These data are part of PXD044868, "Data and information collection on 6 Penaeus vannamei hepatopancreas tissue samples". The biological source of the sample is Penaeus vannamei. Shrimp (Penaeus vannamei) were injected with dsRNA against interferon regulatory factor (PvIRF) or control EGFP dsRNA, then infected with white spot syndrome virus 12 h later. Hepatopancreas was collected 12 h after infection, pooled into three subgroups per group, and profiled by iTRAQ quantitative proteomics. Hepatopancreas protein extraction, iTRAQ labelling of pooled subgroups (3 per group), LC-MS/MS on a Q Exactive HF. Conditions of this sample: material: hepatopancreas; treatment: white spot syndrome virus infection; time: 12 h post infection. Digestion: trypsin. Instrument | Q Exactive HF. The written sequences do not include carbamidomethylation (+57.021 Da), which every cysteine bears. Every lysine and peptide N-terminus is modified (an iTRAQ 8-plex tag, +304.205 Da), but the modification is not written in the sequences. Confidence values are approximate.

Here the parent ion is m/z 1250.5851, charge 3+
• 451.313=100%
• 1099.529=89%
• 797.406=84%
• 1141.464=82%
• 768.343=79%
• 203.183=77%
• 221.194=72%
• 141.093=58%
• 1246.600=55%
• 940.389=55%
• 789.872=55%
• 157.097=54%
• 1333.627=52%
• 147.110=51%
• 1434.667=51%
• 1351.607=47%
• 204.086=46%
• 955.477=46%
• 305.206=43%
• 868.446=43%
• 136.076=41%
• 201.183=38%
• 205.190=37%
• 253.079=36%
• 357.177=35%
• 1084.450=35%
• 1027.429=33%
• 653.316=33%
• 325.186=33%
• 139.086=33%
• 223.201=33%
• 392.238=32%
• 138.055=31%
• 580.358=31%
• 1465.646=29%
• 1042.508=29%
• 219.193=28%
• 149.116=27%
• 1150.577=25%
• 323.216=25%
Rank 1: STCN[Deamidated]GDSGGPLNLNGMTYGITSFGSSAGCEK isolated at M+1 (likely); STCN[Deamidated]GDSGGPLNLN[Deamidated]GMTYGITSFGSSAGCEK (unlikely)
Neutral mass: 3748.733 Da (M+1 peak)
Peaks accounted for (first sequence): 451.31 (y1), 1099.53 (y8), 797.41 (y4), 1141.46 (b9), 768.34 (b4), 1246.60 (y9), 940.39 (b6), 1333.63 (y10), 1434.67 (y11), 1351.61 (b11), 955.48 (y6), 868.45 (y5), 136.08 (immonium Y), 1084.45 (b8), 1027.43 (b7), 653.32 (b3), 325.19 (internal PLN), 392.24 (b1), 580.36 (y2), 1465.65 (b12), 1042.51 (y7)